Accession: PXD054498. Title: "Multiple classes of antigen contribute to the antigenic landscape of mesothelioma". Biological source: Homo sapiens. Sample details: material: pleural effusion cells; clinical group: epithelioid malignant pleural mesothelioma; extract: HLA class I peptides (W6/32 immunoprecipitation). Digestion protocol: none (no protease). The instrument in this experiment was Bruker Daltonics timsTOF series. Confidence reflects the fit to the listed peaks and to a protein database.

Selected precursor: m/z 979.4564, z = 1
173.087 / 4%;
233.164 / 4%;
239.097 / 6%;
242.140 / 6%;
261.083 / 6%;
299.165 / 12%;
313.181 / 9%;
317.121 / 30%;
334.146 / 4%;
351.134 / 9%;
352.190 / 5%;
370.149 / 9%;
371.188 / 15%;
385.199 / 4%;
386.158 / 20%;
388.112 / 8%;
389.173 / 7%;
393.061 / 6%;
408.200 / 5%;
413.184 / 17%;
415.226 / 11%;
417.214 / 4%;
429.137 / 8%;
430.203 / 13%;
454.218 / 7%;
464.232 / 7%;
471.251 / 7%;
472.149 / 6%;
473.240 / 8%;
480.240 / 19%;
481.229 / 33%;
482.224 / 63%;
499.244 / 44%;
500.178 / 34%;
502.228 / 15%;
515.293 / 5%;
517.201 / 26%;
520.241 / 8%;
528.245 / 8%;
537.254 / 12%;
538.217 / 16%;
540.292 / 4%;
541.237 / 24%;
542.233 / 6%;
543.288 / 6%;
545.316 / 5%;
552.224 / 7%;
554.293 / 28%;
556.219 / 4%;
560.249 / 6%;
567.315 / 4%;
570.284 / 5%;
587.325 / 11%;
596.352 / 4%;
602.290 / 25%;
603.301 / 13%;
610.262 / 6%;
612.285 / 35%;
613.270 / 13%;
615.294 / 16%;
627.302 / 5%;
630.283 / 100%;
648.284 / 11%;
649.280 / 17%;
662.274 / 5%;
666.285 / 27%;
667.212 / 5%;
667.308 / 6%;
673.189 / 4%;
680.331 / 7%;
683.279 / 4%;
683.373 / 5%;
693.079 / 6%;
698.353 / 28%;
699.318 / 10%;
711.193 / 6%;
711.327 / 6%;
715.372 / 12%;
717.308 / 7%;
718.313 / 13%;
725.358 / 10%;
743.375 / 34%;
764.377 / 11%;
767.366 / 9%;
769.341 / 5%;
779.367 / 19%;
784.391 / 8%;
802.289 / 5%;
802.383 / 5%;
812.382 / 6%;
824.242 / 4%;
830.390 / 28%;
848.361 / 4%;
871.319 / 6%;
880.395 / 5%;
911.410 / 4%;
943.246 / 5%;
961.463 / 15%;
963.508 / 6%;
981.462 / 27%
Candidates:
1) EAIQGMLSM: high
Precursor mass error: -2.4 ppm; Cleavages seen: 7 of 8; Order not fixed by the main ion series: E1-A2
Marked peaks:
y5	538.217
y6	666.285
y7	779.367
b5	499.244
b6	630.283
b7	743.375
b8	830.390
y6-18	648.284
b5-18	481.229
b5-17	482.224
b6-18	612.285
b6-17	613.270
b7-18	725.358
b8-18	812.382
a2	173.087
a5	471.251
a6	602.290
a7	715.372
int. IQG	299.165
int. AIQ	313.181
int. QGM	317.121
int. GMLS	389.173
int. IQGM	430.203
a6 13C	603.301